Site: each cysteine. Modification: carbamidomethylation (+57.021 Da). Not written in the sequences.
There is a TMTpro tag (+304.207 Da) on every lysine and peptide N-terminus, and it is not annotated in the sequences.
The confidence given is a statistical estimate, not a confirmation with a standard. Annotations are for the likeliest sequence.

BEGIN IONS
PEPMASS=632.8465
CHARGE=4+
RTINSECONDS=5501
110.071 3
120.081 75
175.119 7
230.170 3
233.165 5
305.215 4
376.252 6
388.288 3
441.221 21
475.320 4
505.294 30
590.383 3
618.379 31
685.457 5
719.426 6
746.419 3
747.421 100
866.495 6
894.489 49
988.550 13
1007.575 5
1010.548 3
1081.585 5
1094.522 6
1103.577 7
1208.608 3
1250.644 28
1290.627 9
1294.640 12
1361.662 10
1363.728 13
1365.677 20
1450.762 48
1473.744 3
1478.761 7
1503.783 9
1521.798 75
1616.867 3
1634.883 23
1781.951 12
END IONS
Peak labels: 110.071 imm H | 120.081 imm F | 175.119 y1 | 305.215 intact tag | 376.252 b1 | 441.221 y3 | 505.294 b2 | 590.383 a3 | 618.379 b3 | 719.426 a4 | 747.421 b4 | 866.495 a5 | 894.489 b5 | 988.550 y5 | 1007.575 b6 | 1103.577 y6 | 1250.644 y7 | 1363.728 y8 | 1450.762 y9 | 1503.783 y10-H2O | 1521.798 y10 | 1616.867 y11-H2O | 1634.883 y11 | 1781.951 y12
Hits:
1. AELEFLASIFDKDHER, probability 0.99
Monoisotopic mass: 2527.3568 Da; Precursor mass error: +0.0 ppm; Explained intensity: 85%; Backbone bonds with an ion: 13 of 15; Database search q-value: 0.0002; Protein: Ubiquitin-conjugating enzyme E2 Q2 (Ube2q2l, A6JZZ5); Location: 7-22; Measured neutral mass: 2527.357 Da

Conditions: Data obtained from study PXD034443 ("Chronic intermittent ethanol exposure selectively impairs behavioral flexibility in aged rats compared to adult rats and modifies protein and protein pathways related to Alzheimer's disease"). Sample: Rattus norvegicus. The sample: material: hippocampus; time: young adult (8 weeks old at start); tmt mix: ethanol gavage and water gavage rats; fraction: 10. The digesting enzyme was trypsin. Instrument for these spectra: Q Exactive HF.